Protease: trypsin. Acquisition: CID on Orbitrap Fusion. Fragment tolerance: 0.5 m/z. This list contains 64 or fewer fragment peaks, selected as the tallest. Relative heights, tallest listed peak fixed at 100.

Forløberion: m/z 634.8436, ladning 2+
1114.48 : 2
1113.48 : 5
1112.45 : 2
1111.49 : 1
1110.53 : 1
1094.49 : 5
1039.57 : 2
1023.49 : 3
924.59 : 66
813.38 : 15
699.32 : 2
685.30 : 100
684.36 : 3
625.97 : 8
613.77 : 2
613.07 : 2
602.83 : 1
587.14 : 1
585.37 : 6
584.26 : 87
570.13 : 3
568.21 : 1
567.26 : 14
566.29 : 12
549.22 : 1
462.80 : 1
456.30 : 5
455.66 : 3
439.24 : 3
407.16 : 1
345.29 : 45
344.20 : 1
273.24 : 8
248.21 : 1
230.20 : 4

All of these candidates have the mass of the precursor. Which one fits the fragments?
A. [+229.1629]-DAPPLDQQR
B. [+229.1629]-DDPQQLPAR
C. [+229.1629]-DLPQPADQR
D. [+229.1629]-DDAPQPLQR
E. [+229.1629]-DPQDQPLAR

Option E. Matched b and y ions by option: 5 for A, 9 for B, 4 for C, 4 for D and 11 for E.

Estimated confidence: confident
Interpreted peaks: 345.29 [b1], 439.24 [y4-NH3], 456.30 [y4], 566.29 [y5-H2O], 567.26 [y5-NH3], 568.21 [y5-NH3 M+1], 570.13 [b3], 584.26 [y5], 585.37 [y5 M+1], 625.97 [precursor-H2O++], 685.30 [b4], 813.38 [b5], 924.59 [y8], 1023.49 [b7], 1094.49 [b8]